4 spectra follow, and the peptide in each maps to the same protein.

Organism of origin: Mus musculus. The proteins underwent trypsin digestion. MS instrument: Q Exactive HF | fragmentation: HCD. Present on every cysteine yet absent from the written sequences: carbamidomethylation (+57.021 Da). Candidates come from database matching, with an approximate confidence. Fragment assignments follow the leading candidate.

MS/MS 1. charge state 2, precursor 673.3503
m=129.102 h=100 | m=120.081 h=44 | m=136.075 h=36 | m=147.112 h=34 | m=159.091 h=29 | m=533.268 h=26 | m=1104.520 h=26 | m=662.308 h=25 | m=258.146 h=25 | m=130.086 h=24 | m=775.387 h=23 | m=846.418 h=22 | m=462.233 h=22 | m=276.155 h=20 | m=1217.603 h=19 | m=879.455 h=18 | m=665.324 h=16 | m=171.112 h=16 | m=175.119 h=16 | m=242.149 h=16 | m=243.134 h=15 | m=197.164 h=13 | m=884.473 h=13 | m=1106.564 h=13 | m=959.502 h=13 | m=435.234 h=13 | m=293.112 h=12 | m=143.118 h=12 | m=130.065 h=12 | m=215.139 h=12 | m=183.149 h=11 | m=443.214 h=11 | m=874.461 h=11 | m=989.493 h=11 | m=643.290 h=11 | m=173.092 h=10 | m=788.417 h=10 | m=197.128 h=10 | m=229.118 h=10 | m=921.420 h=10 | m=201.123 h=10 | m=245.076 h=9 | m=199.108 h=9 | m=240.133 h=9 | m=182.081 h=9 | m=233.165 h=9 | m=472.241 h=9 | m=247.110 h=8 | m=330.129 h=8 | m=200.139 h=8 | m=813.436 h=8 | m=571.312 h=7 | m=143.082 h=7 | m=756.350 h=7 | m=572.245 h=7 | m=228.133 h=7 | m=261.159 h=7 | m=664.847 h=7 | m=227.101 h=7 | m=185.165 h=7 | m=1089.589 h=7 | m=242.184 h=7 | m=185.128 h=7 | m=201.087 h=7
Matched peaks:
m/z 147.112: y1 +K
m/z 276.155: y2 +E
m/z 462.233: y3 +W
m/z 533.268: y4 +A
m/z 662.308: y5 +E
m/z 775.387: y6 +I
m/z 874.461: y7 +V
m/z 989.493: y8 +D
m/z 1104.520: y9 +D
m/z 1217.603: y10 +L
m/z 242.184: b2 +KL
m/z 472.241: b4 +DD
m/z 571.312: b5 +V
m/z 813.436: b7 +IE
m/z 884.473: b8 +A
m/z 129.102: y1-H2O
m/z 130.086: y1-NH3
m/z 258.146: y2-H2O
m/z 664.847: precursor-NH3^2+
m/z 330.129: internal DDV
m/z 443.214: internal LDDV
m/z 159.091: W immonium
Peptide candidates: {"KLDDVIEAWEK": "99%"}

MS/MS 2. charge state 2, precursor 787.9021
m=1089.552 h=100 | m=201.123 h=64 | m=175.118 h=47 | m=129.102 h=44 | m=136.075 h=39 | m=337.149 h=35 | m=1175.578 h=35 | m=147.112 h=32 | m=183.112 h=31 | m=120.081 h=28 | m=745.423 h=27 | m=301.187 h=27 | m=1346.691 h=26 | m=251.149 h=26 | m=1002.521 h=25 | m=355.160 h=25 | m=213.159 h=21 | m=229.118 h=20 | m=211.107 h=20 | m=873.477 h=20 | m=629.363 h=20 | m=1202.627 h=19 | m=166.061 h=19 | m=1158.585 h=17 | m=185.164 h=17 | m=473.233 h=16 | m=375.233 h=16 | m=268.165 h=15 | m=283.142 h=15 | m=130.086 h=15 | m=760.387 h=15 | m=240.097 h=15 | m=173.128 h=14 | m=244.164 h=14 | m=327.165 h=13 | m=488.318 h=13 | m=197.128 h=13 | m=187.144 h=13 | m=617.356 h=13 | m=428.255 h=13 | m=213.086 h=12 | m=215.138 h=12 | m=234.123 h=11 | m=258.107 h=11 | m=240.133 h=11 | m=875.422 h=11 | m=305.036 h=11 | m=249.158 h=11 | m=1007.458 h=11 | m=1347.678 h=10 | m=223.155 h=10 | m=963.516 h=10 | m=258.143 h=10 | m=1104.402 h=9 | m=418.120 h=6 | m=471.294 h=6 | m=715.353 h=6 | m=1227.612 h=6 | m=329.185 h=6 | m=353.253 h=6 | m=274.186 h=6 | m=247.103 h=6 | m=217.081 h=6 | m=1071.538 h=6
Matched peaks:
m/z 175.118: y1 +R
m/z 274.186: y2 +V
m/z 375.233: y3 +T
m/z 488.318: y4 +L
m/z 617.356: y5 +E
m/z 745.423: y6 +Q
m/z 873.477: y7 +Q
m/z 1002.521: y8 +E
m/z 1089.552: y9 +S
m/z 1202.627: y10 +I
m/z 1346.691: y12 +GS
m/z 229.118: b2 +EV
m/z 471.294: y4-NH3
m/z 1071.538: y9-H2O
m/z 211.107: b2-H2O
m/z 355.160: b4-H2O
m/z 201.123: a2
m/z 258.143: a3
Peptide candidates: {"EVGSISEQQELTVR": "99%"}

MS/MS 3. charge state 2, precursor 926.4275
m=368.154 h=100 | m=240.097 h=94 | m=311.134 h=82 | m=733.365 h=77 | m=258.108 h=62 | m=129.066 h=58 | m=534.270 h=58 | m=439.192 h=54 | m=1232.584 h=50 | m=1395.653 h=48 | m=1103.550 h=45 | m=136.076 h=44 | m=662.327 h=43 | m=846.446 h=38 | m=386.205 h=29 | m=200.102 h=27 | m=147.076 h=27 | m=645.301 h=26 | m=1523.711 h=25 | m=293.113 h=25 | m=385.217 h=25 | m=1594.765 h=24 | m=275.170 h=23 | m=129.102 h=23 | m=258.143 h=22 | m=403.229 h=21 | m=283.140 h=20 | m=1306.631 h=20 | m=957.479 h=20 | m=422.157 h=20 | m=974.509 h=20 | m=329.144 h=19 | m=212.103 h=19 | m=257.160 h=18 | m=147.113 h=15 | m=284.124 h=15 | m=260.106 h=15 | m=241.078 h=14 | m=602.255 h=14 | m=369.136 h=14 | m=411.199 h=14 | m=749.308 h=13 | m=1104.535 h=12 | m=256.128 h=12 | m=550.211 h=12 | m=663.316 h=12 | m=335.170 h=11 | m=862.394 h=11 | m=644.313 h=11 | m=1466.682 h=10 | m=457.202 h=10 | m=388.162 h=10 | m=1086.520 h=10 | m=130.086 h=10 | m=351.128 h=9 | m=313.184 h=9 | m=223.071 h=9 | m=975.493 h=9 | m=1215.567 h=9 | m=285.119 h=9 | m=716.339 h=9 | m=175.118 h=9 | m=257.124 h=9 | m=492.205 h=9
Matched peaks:
m/z 147.113: y1 +K
m/z 275.170: y2 +Q
m/z 403.229: y3 +Q
m/z 534.270: y4 +M
m/z 662.327: y5 +Q
m/z 733.365: y6 +A
m/z 846.446: y7 +L
m/z 974.509: y8 +Q
m/z 1103.550: y9 +E
m/z 1232.584: y10 +E
m/z 1395.653: y11 +Y
m/z 1466.682: y12 +A
m/z 1523.711: y13 +G
m/z 258.108: b2 +EQ
m/z 329.144: b3 +A
m/z 457.202: b5 +GA
m/z 749.308: b7 +YE
m/z 129.102: y1-H2O
m/z 130.086: y1-NH3
m/z 257.160: y2-H2O
m/z 258.143: y2-NH3
m/z 385.217: y3-H2O
m/z 386.205: y3-NH3
m/z 645.301: y5-NH3
m/z 716.339: y6-NH3
m/z 957.479: y8-NH3
m/z 1086.520: y9-NH3
m/z 1215.567: y10-NH3
m/z 240.097: b2-H2O
m/z 241.078: b2-NH3
m/z 311.134: b3-H2O
m/z 368.154: b4-H2O
m/z 369.136: b4-NH3
m/z 439.192: b5-H2O
m/z 602.255: b6-H2O
m/z 129.066: internal AG
m/z 200.102: internal QA
m/z 257.124: internal QQ
m/z 260.106: internal QM
m/z 293.113: internal YE
m/z 313.184: internal QLA
m/z 388.162: internal QMQ
m/z 422.157: internal YEE
m/z 550.211: internal YEEQ
m/z 136.076: Y immonium
Peptide candidates: {"EQAGAYEEQLAQMQQK": "99%"}

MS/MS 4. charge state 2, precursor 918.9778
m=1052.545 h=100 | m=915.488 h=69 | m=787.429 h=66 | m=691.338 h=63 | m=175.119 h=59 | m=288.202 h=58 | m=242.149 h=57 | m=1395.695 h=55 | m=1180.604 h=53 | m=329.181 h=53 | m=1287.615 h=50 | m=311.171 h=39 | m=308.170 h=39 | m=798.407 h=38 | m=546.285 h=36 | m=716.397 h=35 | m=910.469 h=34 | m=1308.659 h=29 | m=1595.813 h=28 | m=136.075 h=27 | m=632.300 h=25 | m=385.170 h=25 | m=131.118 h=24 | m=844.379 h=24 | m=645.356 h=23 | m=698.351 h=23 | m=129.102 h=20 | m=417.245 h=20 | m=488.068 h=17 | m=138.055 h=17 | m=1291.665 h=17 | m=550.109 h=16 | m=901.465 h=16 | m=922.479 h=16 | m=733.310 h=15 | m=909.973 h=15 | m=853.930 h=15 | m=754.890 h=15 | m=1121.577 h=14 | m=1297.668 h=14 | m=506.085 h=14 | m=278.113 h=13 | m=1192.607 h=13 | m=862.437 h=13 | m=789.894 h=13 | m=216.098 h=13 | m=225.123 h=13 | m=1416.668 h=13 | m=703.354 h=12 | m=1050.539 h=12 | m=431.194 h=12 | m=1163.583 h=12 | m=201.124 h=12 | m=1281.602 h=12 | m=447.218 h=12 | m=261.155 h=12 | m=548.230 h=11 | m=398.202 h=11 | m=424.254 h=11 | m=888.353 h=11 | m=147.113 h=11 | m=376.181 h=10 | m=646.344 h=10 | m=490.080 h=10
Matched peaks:
m/z 175.119: y1 +R
m/z 288.202: y2 +L
m/z 417.245: y3 +E
m/z 546.285: y4 +E
m/z 645.356: y5 +V
m/z 716.397: y6 +A
m/z 787.429: y7 +A
m/z 915.488: y8 +Q
m/z 1052.545: y9 +H
m/z 1180.604: y10 +Q
m/z 1308.659: y11 +Q
m/z 1395.695: y12 +S
m/z 698.351: y12^2+
m/z 754.890: y13^2+ +L
m/z 1595.813: y14 +S
m/z 798.407: y14^2+
m/z 862.437: y15^2+ +Q
m/z 242.149: b2 +LQ
m/z 329.181: b3 +S
m/z 922.479: b8
m/z 1050.539: b9 +Q
m/z 1121.577: b10 +A
m/z 1192.607: b11 +A
m/z 1291.665: b12 +V
m/z 646.344: b12^2+
m/z 1163.583: y10-NH3
m/z 789.894: y14-NH3^2+
m/z 853.930: y15-NH3^2+
m/z 225.123: b2-NH3
m/z 311.171: b3-H2O
m/z 424.254: b4-H2O
m/z 909.973: precursor-H2O^2+
m/z 910.469: precursor-NH3^2+
m/z 201.124: internal SL
m/z 216.098: internal QS
Peptide candidates: {"LQSLSQQHQAAVEELR": "99%"}

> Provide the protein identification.
Golgin subfamily A member 4 (Golga4, Q91VW5).